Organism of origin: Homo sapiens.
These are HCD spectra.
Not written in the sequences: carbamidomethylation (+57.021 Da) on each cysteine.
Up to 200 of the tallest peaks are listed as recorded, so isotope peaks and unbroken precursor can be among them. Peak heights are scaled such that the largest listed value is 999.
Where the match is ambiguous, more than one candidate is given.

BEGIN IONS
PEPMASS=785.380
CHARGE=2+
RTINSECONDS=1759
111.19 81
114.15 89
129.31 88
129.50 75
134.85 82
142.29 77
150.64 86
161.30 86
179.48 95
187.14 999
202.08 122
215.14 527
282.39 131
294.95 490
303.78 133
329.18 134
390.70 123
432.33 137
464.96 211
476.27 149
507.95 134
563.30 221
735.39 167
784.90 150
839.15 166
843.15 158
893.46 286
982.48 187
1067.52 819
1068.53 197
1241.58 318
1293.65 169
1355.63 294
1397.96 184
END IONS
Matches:
1) TLNSSSSGTTASSLEK [fairly high, 90%]
Theoretical neutral mass: 1568.7530 Da
Taxon: Homo sapiens
Stretches of unproven order: T1-L2, G8-T9, T10-A11, S13-K16
Peak assignments: 187.14 is a2, 1067.52 is y11, 215.14 is b2, 1241.58 is y13, 1355.63 is y14, 893.46 is y9, 563.30 is y5, 1068.53 is y11 M+1, 735.39 is y7, 476.27 is y4, 329.18 is b3, 202.08 is NS internal